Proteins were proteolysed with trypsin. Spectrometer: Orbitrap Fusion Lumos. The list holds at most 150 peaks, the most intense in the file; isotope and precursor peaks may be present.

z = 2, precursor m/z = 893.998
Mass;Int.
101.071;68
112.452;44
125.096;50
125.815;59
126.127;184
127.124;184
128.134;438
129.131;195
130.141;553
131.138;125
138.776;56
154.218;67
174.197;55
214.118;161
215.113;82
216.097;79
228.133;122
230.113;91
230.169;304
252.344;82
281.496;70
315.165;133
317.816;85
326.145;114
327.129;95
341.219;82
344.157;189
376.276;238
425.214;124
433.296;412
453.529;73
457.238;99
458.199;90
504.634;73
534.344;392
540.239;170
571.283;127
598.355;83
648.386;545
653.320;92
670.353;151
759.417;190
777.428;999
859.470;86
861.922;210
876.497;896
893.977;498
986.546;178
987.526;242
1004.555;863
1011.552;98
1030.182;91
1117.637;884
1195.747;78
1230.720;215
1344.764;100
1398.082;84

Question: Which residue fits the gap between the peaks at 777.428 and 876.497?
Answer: The spacing comes out at 99.069. That corresponds to valine (V), residue mass 99.068.

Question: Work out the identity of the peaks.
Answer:
Q immonium: 101.071
reporter: 126.127
reporter: 127.124
reporter: 128.134
reporter: 129.131
reporter: 130.141
reporter: 131.138
b2: 214.118
int. NT: 216.097
int. NL: 228.133
int. TQ: 230.113
cleaved tag: 230.169
b3: 315.165
int. NTQ-H2O: 326.145
int. NLL: 341.219
int. NTQ: 344.157
y1: 376.276
b4-H2O: 425.214
y2: 433.296
int. TQNL: 457.238
int. NTQN: 458.199
y3: 534.344
b5-NH3: 540.239
y4: 648.386
b6-NH3: 653.320
b6: 670.353
y5-H2O: 759.417
y5: 777.428
y6-NH3: 859.470
y6: 876.497
y7-H2O: 986.546
y7-NH3: 987.526
y7: 1004.555
y8: 1117.637
y9: 1230.720
y10: 1344.764

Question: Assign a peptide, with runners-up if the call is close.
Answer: VNTQNLLQVENTGK(tmt) (99%)

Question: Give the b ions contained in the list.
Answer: b2, b3 and b6.

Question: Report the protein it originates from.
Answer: Phenazine biosynthesis like protein domain containing (PBLD, A0ABI7ZBV2), residues 179 to 192.